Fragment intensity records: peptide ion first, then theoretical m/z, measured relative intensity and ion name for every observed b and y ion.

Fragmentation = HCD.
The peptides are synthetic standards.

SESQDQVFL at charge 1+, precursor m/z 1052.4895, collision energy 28
217.08,25 = b2
279.17,10 = y2
304.11,13 = b3
378.24,3 = y3
432.17,21 = b4
506.30,9 = y4
547.20,54 = b5
621.32,1 = y5
675.26,69 = b6
749.38,2 = y6
774.33,100 = b7
836.41,3 = y7
921.39,19 = b8

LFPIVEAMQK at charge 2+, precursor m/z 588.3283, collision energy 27
147.11,2 = y1
261.16,9 = b2
406.21,1 = y3
458.25,100 = y8²⁺
477.25,2 = y4
531.79,5 = y9²⁺
606.29,5 = y5
705.36,21 = y6
818.44,5 = y7
915.50,33 = y8

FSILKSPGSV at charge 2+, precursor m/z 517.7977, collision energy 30
118.09,43 = y1
205.12,27 = y2
235.11,61 = b2
348.19,13 = b3
359.19,53 = y4
400.75,11 = y8²⁺
446.22,40 = y5
461.28,8 = b4
574.32,75 = y6
676.40,10 = b6
687.40,100 = y7
800.49,60 = y8
830.48,12 = b8
887.52,37 = y9
917.51,27 = b9

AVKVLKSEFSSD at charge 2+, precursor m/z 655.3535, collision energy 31
134.04,12 = y1
171.11,26 = b2
221.08,67 = y2
299.21,20 = b3
308.11,19 = y3
398.28,77 = b4
511.36,37 = b5
570.30,100 = y10²⁺
639.46,11 = b6
671.25,16 = y6
799.35,54 = y7
855.53,11 = b8
912.43,76 = y8
1002.60,17 = b9
1011.50,79 = y9
1089.63,14 = b10
1139.59,39 = y10

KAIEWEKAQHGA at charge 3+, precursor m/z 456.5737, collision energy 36
147.08,33 = y2
200.14,10 = b2
284.14,100 = y3
306.17,10 = y6²⁺
313.22,9 = b3
412.19,16 = y4
442.27,13 = b4
463.73,13 = y8²⁺
478.76,9 = b8²⁺
483.23,48 = y5
528.25,14 = y9²⁺
584.79,9 = y10²⁺
611.33,57 = y6
628.35,7 = b5
740.37,41 = y7
757.39,14 = b6
926.45,35 = y8
1055.49,22 = y9